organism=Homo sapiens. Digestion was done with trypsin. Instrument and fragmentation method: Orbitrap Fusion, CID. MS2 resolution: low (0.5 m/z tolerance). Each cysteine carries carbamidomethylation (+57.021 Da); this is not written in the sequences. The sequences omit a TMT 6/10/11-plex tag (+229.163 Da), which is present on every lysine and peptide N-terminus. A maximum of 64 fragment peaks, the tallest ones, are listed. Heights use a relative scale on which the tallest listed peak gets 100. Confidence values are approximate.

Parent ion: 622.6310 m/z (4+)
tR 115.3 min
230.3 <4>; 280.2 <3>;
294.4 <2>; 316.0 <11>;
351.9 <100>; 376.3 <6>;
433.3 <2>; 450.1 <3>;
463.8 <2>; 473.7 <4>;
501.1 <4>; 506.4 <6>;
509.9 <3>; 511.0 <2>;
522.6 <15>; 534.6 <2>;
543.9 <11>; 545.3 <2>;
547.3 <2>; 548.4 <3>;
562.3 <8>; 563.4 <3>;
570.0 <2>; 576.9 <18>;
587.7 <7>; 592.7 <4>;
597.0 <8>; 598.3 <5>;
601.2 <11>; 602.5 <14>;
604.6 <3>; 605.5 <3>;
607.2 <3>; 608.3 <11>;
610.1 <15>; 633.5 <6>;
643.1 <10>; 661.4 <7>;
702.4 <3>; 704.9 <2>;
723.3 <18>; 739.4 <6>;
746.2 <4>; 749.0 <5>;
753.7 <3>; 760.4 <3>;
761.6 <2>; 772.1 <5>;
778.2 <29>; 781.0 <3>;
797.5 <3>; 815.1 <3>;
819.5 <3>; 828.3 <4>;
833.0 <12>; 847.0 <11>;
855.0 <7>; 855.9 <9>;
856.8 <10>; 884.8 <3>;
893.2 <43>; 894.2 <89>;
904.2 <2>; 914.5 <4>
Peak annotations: 376.3: y1, 562.3: y2, 661.4: y3, 760.4: y4, 723.3: y8²⁺, 893.2: y11²⁺, 702.4: b2, 351.9: b2²⁺, 522.6: b5²⁺, 815.1: b8²⁺, 543.9: b8³⁺, 576.9: b9³⁺, 643.1: b11³⁺, 563.4: y2 13C
Assignment: KDPEDVKEVVVWK
Probability correct: 99%
Mods: only the fixed ones
Formula: C104[13C]16H195N21[15N]4O30
Monoisotopic mass: 2486.4920 Da
Mass error: +1.2 ppm
Taxon: Homo sapiens
Observed mass: 2486.495 Da
Order not shown by the fragments: K1-D2, P3-D5, V6-E8